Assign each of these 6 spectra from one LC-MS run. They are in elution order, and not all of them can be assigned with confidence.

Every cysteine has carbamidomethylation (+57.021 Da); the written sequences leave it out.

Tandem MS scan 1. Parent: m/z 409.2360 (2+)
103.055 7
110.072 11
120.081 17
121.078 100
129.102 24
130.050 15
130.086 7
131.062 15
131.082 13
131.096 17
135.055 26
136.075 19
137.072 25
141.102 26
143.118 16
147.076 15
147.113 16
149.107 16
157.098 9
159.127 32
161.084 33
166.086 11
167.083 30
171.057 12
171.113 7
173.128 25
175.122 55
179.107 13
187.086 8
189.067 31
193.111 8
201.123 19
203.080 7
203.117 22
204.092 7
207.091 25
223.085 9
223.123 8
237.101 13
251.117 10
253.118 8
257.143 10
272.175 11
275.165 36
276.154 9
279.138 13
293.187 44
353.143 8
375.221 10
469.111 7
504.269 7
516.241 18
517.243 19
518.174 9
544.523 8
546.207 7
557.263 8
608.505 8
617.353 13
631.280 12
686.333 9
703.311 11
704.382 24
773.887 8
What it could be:
1) ISLEVEK - toss-up, 45%
2) LSLEVEK - toss-up, 45%
Fragment assignments under the best match:
y1	147.113
y2	276.154
y3	375.221
y4	504.269
y5	617.353
y6	704.382
b2	201.123
y1-H2O	129.102
y1-NH3	130.086
a2	173.128

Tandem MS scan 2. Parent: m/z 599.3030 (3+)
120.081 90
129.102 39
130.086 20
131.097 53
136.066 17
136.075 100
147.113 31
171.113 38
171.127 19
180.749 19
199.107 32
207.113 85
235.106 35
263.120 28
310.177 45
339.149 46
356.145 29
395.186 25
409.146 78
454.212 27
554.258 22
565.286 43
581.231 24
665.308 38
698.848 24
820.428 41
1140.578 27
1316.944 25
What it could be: none found

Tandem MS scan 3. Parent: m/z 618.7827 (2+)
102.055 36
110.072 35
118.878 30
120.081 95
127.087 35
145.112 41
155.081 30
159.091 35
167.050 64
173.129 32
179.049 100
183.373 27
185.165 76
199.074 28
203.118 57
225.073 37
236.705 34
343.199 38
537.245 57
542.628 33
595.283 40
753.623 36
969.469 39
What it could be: not identified

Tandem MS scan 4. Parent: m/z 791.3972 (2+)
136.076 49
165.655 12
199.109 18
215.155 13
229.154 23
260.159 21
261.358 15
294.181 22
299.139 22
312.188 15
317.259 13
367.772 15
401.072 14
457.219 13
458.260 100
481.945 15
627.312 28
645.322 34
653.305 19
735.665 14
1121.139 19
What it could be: unassigned

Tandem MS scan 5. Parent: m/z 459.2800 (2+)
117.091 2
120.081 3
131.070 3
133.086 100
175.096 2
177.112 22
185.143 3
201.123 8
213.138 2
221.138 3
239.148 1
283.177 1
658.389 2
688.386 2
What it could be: no confident match

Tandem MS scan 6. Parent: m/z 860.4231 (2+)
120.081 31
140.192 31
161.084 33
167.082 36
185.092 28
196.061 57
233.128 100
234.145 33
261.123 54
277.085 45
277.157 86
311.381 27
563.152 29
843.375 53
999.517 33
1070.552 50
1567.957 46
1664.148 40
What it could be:
1) EM[+15.9949]PYIASM[+15.9949]GIYVVSK - likely, 80%
Fragment assignments:
y2	234.145
y9	999.517
y10	1070.552
b2	277.085

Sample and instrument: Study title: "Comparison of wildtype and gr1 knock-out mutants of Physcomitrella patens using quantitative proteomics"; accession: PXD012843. Derived from Physcomitrium patens. The study asks how loss of the plastid/mitochondrial glutathione reductase GR1 affects the moss proteome and redox balance. Wild-type background (redox sensor line) and gr1 knockout protonema were metabolically labelled with 15N and mixed, under low light or after 1 h of high light, with one label swap per light condition. Sample conditions: material: protonema; treatment: high light; time: 1 h; mixed genotypes: wild type background (plastid roGFP2 sensor line) and gr1 knockout. Protease used: trypsin. Mass spectrometer: Q Exactive. Fragmentation method: HCD.